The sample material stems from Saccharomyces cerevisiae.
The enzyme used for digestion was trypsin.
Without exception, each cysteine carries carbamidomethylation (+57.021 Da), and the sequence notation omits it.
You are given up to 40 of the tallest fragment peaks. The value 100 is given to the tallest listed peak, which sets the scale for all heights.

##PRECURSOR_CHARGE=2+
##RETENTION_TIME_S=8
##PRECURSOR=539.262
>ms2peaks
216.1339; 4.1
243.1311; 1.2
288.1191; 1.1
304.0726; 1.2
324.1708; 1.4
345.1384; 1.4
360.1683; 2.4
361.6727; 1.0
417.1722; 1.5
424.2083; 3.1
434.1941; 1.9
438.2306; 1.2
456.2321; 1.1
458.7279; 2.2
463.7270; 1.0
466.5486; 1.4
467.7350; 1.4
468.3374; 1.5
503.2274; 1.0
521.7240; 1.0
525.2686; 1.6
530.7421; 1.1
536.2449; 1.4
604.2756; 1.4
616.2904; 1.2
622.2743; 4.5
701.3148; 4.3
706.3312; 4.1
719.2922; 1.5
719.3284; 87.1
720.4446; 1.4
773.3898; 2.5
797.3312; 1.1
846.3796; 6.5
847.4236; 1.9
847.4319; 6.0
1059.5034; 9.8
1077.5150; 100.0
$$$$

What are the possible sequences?
#1 [Acetyl]-TSKPSTSDGR (99%)

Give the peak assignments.
y4 at 434.1941, y6 at 622.2743, y7 at 719.3284, y7(2+) at 360.1683, y8 at 847.4236, y9(2+) at 467.7350, b8 at 846.3796, y4-NH3 at 417.1722, y7-H2O at 701.3148, y9-H2O(2+) at 458.7279, b4-H2O at 438.2306, b5-H2O at 525.2686, precursor-NH3(2+) at 530.7421, precursor at 1077.5150, int. SK at 216.1339